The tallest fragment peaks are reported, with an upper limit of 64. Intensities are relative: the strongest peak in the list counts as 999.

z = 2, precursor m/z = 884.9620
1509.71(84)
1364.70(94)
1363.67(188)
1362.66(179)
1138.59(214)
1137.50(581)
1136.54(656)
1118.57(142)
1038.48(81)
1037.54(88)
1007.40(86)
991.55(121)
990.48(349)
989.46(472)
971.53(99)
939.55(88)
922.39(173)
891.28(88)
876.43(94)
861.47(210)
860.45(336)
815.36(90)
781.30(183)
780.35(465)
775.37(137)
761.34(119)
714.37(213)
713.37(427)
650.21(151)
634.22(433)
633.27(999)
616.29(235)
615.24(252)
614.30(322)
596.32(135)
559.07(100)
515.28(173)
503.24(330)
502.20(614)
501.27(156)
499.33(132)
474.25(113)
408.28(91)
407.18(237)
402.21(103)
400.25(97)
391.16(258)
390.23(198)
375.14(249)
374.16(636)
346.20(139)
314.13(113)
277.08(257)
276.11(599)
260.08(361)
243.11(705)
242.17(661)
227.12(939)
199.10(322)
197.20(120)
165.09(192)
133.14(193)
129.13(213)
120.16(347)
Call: LTGKDVVFEFPEFQL
Est. probability: 99%
Monoisotopic mass: 1767.9083 Da | Mass error: +0.6 ppm | Matched intensity: 55% | Backbone bonds with an ion: 9 of 14 | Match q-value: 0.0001 | Order taken from the database: L1-K4, P11-E12, Q14-L15
Fragment matches: 120.16 -> imm. F, 197.20 -> b2-H2O+, 242.17 -> y2-H2O+, 243.11 -> y2-NH3+, 260.08 -> y2+, 390.23 -> y3-NH3+, 400.25 -> b4+, 407.18 -> y3+, 408.28 -> y3+ 13C, 515.28 -> b5+, 596.32 -> b6-H2O+, 614.30 -> b6+, 633.27 -> y5+, 634.22 -> y5+ 13C, 713.37 -> b7+, 714.37 -> b7+ 13C, 780.35 -> y6+, 781.30 -> y6+ 13C, 860.45 -> b8+, 861.47 -> b8+ 13C, 891.28 -> y7-H2O+, 971.53 -> b9-H2O+, 989.46 -> b9+, 990.48 -> b9+ 13C, 1118.57 -> b10-H2O+, 1136.54 -> b10+, 1137.50 -> b10+ 13C, 1362.66 -> b12+, 1363.67 -> b12+ 13C, 1509.71 -> b13+

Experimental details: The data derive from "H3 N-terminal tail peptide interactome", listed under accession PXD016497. Organism(s): Xenopus laevis. Digested with trypsin. The instrument was Orbitrap Fusion, and the fragmentation method was HCD. Fragment m/z values are accurate only to about 0.5.